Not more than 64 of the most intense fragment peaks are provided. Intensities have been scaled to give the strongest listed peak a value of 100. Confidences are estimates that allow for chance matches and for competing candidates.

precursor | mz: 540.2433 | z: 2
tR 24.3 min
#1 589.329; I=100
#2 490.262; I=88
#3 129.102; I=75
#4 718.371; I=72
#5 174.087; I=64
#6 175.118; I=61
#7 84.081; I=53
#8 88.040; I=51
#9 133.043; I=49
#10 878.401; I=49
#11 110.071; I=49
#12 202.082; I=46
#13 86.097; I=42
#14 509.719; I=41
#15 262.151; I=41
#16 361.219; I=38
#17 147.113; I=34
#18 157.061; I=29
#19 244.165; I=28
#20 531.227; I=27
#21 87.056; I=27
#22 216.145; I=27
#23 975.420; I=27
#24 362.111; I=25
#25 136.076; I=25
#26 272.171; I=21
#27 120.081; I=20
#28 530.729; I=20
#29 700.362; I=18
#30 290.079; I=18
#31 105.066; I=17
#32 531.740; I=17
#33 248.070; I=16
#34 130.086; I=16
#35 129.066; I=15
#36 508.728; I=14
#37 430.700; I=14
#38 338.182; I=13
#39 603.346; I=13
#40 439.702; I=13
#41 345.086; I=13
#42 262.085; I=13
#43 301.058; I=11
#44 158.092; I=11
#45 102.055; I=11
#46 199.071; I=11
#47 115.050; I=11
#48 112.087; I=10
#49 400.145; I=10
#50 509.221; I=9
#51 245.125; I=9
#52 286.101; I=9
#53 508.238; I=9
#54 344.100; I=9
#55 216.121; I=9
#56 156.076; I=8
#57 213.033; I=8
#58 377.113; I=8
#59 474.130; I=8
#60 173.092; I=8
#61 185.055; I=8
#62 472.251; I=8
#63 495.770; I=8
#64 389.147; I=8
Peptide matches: {"NSC[+57.0215]EVEVSR": 0.99}
PTMs: carbamidomethylation on C3
Formula: C41H70N14O18S
Calculated mass: 1078.4713 Da
Matched intensity: 52%
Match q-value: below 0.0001
Protein's organism: Mus musculus
Measured neutral mass: 1078.472 Da
Identified fragments: 87.056 = a(1), 102.055 = imm(E), 112.087 = imm(R-NH3), 133.043 = imm(C(cam)), 158.092 = y(1)-NH3, 174.087 = a(2), 175.118 = y(1), 185.055 = b(2)-NH3, 202.082 = b(2), 245.125 = y(2)-NH3, 248.070 = int. SC[+57.0215], 262.085 = int. C[+57.0215]E-CO, 262.151 = y(2), 290.079 = int. C[+57.0215]E, 344.100 = b(3)-H2O, 345.086 = b(3)-NH3, 361.219 = y(3), 362.111 = b(3), 377.113 = int. SC[+57.0215]E, 389.147 = int. C[+57.0215]EV, 430.700 = y(7)-H2O^2, 439.702 = y(7)^2, 472.251 = y(4)-H2O, 474.130 = b(4)-NH3, 490.262 = y(4), 589.329 = y(5), 700.362 = y(6)-H2O, 718.371 = y(6), 878.401 = y(7)

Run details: In terms of species, the sample is from Mus musculus. Protease: trypsin. Which fragmentation method? HCD.